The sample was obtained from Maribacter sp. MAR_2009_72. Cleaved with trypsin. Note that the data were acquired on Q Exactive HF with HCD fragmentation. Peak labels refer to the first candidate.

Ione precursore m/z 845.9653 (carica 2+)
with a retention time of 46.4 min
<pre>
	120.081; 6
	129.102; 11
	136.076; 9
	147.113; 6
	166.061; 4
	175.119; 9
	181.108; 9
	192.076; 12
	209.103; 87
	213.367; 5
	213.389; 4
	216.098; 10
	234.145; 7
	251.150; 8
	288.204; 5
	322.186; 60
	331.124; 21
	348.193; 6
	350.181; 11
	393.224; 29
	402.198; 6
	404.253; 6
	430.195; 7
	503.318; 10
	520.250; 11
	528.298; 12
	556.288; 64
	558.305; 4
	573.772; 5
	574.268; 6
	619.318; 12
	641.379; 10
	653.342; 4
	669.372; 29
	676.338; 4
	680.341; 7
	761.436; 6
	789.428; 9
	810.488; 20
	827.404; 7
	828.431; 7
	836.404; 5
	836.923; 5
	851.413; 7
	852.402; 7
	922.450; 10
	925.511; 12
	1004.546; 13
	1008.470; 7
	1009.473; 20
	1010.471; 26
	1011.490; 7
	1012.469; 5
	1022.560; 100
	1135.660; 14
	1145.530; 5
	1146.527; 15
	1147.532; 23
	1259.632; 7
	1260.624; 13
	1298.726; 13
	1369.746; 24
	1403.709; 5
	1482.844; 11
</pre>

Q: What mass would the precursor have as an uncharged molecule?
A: That works out to 1689.916 Da: (m/z − 1.00728) × 2.

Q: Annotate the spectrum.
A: 129.102 y1-H2O, 136.076 imm Y, 147.113 y1, 181.108 a2, 209.103 b2, 234.145 y2, 251.150 int(HI), 322.186 b3, 348.193 int(IAY), 393.224 b4, 404.253 y4, 503.318 y5, 520.250 int(PN[+0.9840]GHI), 556.288 b5, 619.318 int(PN[+0.9840]GHIV), 641.379 a6, 669.372 b6, 810.488 y8, 925.511 y9, 1004.546 y10-H2O, 1022.560 y10, 1135.660 y11, 1298.726 y12, 1369.746 y13, 1482.844 y14

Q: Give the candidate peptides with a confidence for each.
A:
1. AHIAYIPN[+0.9840]GHIVGLSK, probability 99%

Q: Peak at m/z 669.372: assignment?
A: m/z 669.372: b6, the first 6 residues (AHIAYI), charge 1+.

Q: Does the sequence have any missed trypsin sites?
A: No, none.

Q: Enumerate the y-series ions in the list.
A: y1, y2, y4, y5, y8, y9, y10, y11, y12, y13 and y14.

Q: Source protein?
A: GTP cyclohydrolase 1 (folE, A0A1H4RNJ9, Maribacter dokdonensis), residues 99 to 114; it is shared, with other genes numbering 1.